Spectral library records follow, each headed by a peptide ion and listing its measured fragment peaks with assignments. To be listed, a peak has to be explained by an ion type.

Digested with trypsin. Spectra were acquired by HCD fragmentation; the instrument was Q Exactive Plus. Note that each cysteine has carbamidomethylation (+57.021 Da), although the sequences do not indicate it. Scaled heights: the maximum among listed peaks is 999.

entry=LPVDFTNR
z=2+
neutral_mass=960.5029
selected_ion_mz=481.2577
(175.1183;999) y1
(120.0805;990) imm(F)
(652.3024;533) y5
(537.2760;443) y4
(183.1485;358) a2
(751.3694;232) y6
(211.1429;220) b2
(158.0914;208) y1-NH3
(312.1540;133) internal PVD
(848.4183;96) y7
(272.1366;84) y2-NH3
(390.2086;78) y3
(157.1072;62) y1-H2O
(520.2543;41) y4-NH3
Assignment confidence: 99%

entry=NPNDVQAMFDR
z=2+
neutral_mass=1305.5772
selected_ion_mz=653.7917
(120.0806;999) imm(F)
(175.1183;965) y1
(212.1021;310) b2
(195.0754;307) b2-NH3
(639.2893;209) y5
(327.1288;178) internal PND
(767.3437;174) y6
(158.0915;155) y1-NH3
(866.4139;142) y7
(568.2513;122) y4
(184.1069;120) a2
(981.4367;106) y8
(437.2123;97) y3
(309.1185;90) b3-NH3
(750.3146;86) y6-NH3
(424.1415;79) b4-NH3
(290.1440;70) y2
(1095.4828;61) y9
(194.0916;59) b2-H2O
Assignment confidence: 99%